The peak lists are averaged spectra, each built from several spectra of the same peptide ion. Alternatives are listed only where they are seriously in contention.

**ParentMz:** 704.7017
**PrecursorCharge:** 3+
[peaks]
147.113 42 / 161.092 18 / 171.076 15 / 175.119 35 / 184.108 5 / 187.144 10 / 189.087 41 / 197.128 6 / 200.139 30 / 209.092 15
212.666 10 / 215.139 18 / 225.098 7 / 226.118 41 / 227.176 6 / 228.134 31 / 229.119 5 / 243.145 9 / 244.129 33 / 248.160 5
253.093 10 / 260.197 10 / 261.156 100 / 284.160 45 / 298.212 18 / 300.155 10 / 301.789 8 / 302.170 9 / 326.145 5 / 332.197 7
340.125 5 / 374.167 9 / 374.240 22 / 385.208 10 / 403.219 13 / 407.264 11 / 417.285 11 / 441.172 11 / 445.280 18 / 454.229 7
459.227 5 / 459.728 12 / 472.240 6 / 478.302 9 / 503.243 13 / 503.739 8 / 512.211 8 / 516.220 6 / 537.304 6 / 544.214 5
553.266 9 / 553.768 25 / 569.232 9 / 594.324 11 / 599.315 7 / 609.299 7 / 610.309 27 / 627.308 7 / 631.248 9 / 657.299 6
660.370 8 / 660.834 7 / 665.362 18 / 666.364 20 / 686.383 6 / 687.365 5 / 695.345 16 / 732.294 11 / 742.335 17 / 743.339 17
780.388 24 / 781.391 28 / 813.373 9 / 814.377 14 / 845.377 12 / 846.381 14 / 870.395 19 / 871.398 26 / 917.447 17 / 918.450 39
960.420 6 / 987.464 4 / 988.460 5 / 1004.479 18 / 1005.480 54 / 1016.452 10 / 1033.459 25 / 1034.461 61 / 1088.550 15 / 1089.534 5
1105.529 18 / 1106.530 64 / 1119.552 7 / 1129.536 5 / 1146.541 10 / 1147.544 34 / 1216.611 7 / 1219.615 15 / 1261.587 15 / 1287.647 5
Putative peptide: (cam)-VAIDAINAAGAPH(cam)CFLSVTK (confidence 0.90)
Mods: carbamidomethylation on the N-terminus and carbamidomethylation on H13
Elemental formula: C93H150N26O28S
Intensity explained: 10%
Ions assigned:
m/z 147.11: y1
m/z 200.14: a2
m/z 228.13: b2
m/z 248.16: y2
m/z 780.39: y7-NH3
m/z 1088.55: y9
m/z 1216.61: y11
m/z 1287.65: y12

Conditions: Biological source: Escherichia coli. How were the ions fragmented? By HCD.